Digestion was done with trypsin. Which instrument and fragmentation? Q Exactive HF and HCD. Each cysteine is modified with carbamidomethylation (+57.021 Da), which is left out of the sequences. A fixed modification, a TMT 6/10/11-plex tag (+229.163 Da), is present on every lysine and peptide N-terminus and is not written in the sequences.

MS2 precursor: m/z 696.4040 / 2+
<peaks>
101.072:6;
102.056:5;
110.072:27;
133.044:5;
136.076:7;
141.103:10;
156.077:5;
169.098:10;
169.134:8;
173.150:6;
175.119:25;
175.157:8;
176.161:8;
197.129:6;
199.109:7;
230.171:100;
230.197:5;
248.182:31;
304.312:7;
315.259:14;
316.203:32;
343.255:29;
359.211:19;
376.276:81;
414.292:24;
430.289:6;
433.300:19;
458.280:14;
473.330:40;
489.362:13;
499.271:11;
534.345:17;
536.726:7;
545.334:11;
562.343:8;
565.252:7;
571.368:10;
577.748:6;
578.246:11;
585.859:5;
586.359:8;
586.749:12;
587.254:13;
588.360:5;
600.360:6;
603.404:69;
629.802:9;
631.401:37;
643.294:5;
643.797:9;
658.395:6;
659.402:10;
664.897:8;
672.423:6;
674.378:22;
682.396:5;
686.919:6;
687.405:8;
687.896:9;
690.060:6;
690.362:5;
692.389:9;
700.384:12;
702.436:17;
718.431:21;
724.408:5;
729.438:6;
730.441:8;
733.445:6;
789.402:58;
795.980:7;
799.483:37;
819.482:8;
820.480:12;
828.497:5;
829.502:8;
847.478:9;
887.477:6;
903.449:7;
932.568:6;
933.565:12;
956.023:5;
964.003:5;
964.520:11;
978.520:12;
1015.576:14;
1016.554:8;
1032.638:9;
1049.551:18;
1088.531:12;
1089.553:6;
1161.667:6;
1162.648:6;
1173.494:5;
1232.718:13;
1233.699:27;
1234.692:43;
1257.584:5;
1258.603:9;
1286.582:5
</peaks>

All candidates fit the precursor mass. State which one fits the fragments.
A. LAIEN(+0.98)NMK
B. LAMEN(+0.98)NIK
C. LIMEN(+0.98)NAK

Which one? B, LAMEN(+0.98)NIK. Matches among the b and y ions: 5 for A, 13 for B and 3 for C.

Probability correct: 0.99
Peaks accounted for:
* 102.056 = immonium E
* 230.171 = cleaved tag
* 315.259 = a1
* 343.255 = b1
* 376.276 = y1
* 414.292 = b2
* 489.362 = y2
* 545.334 = b3
* 603.404 = y3
* 674.378 = b4
* 687.405 = precursor-H2O^2+
* 687.896 = precursor-NH3^2+
* 718.431 = y4
* 789.402 = b5
* 847.478 = y5
* 903.449 = b6
* 978.520 = y6
* 1049.551 = y7